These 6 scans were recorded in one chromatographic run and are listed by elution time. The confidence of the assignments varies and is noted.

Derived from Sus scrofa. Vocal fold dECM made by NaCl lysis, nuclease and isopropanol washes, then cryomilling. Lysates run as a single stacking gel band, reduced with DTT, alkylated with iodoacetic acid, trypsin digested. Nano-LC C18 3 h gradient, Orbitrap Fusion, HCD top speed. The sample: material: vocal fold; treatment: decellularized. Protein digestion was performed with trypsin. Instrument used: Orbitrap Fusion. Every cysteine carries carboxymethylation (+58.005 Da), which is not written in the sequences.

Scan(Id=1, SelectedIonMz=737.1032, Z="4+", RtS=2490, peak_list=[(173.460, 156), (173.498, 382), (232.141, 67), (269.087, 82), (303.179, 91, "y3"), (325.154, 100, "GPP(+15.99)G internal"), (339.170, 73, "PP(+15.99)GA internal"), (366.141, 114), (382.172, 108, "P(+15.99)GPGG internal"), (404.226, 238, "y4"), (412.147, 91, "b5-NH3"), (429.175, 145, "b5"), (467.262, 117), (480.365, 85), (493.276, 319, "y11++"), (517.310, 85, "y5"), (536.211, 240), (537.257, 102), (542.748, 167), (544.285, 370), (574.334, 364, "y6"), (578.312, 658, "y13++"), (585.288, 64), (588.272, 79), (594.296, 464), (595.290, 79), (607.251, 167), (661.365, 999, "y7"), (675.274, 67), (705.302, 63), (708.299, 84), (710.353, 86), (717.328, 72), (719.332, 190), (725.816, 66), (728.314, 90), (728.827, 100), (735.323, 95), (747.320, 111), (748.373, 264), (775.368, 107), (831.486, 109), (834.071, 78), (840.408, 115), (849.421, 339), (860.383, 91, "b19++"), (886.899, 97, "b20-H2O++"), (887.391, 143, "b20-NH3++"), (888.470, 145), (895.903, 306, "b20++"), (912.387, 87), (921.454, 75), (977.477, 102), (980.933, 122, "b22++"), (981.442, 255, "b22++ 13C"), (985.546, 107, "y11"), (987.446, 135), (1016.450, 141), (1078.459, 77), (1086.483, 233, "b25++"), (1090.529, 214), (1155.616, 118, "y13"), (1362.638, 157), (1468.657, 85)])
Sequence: GDAGQP(+15.99)GEKGSP(+15.99)GPQGPP(+15.99)GAP(+15.99)GPGGISGITGAR 30%
Neutral mass: 2944.384 Da

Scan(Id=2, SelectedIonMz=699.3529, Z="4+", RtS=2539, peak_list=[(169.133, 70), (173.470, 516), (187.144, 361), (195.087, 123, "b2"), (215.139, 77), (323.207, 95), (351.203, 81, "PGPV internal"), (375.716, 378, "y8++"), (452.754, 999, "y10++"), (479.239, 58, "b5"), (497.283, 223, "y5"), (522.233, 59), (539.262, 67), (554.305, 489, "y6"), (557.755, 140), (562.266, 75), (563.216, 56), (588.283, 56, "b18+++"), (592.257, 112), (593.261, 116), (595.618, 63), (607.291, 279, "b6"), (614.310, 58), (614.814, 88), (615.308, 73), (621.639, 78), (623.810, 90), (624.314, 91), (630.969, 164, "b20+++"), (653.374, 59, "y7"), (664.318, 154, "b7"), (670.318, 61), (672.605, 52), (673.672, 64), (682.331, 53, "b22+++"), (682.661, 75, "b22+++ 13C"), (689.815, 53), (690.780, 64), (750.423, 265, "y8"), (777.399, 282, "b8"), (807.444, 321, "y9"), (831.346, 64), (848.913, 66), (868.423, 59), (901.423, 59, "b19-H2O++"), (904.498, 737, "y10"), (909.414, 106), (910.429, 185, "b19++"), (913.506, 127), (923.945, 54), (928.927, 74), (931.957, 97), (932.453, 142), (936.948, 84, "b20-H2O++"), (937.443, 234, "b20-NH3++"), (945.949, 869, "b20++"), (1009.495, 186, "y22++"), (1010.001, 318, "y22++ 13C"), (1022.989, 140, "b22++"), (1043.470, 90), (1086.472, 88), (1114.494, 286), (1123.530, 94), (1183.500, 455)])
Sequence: GHNGLQGLP(+15.99)GLAGHHGDQGAPGPVGPAGPR 40%
Neutral mass: 2793.382 Da

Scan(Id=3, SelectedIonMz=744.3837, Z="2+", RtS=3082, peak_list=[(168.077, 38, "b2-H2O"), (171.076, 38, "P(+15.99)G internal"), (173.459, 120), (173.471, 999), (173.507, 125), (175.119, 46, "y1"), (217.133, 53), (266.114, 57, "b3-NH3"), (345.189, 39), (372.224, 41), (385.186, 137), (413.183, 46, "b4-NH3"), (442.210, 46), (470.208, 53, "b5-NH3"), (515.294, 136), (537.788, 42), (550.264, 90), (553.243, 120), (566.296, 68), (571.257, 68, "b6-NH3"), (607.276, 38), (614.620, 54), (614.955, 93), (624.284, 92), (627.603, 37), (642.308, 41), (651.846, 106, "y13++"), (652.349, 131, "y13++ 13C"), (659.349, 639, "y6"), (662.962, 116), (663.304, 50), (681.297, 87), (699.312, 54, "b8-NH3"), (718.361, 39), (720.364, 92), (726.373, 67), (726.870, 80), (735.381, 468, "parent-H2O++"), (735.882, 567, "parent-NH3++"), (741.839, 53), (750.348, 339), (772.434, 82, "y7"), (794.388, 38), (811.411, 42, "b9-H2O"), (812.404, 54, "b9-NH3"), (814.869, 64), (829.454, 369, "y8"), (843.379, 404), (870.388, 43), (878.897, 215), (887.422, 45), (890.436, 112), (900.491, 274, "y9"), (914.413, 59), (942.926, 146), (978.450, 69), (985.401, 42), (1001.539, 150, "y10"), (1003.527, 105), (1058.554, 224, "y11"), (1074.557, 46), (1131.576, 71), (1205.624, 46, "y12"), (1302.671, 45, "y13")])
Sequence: QGPFGTAGLP(+15.99)GQSVR 70%
Neutral mass: 1486.753 Da

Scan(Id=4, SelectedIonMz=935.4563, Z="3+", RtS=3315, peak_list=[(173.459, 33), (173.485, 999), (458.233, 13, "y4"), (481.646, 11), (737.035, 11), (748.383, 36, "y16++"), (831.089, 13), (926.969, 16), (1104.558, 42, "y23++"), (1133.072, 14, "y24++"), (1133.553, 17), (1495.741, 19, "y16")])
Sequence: GEQGPAGPP(+15.99)GFQGLP(+15.99)GPAGTAGEVGKPGER 30%
Neutral mass: 2803.347 Da

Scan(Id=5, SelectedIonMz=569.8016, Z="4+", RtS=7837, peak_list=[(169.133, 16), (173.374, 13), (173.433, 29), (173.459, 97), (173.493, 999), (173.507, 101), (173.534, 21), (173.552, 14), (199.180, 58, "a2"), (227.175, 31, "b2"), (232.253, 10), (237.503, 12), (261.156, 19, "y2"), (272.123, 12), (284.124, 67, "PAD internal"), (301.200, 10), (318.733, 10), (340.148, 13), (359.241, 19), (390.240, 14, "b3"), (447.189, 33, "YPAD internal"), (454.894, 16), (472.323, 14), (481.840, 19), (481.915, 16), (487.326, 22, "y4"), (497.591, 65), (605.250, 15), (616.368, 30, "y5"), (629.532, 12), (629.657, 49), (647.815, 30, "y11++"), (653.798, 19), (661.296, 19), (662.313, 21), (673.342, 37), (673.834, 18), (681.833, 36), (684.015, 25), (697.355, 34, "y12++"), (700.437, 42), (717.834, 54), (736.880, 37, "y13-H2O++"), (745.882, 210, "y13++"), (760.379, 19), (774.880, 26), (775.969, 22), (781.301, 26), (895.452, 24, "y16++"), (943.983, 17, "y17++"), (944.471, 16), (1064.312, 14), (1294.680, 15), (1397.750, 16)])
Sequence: LLYPADIPVGNDQLLEILNK with a calcium ion in place of two protons (+37.947 Da); the site is not settled 90%
Neutral mass: 2275.177 Da

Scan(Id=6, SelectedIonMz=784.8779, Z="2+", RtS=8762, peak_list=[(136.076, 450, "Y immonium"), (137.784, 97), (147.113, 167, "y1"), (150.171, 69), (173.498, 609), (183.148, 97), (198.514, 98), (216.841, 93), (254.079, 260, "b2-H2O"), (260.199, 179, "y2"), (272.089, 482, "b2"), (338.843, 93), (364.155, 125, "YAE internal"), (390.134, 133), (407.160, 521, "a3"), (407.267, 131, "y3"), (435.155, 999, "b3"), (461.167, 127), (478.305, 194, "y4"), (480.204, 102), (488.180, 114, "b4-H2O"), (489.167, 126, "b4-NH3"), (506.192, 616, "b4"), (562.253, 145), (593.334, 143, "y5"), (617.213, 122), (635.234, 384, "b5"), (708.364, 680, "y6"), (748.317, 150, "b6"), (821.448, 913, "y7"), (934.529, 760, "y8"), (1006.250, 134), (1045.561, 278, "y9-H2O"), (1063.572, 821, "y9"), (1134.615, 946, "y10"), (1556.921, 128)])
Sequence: (+27.99)-ENYAELLDDAFLK 90%
Modifications: formylation on the N-terminus
Elemental formula: C71H105N15O25
Neutral mass: 1567.741 Da